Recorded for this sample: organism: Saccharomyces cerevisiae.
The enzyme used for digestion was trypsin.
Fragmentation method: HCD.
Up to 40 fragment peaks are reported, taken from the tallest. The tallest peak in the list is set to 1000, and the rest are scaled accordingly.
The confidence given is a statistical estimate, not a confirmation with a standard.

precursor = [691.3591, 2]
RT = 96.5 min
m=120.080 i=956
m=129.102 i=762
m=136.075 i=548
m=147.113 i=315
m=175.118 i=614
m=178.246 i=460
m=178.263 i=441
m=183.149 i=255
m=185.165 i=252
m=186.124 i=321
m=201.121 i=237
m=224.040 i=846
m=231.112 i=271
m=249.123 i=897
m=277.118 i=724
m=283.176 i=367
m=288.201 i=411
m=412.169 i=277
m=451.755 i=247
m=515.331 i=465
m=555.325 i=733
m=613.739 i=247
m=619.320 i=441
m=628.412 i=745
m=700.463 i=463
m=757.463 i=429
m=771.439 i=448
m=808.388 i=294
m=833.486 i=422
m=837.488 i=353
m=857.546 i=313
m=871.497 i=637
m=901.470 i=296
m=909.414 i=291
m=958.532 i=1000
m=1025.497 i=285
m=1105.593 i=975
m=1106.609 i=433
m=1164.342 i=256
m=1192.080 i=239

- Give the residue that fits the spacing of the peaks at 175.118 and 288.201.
  Gap of 113.083 observed, consistent with residue mass 113.084 for leucine or isoleucine (L/I).

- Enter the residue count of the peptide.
  It contains 11 residues.

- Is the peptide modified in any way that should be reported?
  No, none to report.

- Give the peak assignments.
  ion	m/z
y1	175.118
y2	288.201
y4	515.331
y5	628.412
y6	757.463
y7	871.497
y8	958.532
y9	1105.593
b2	277.118
a2	249.123
Imm-F	120.080

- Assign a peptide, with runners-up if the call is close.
  EFFSNEINIIR
How sure: firm, 99%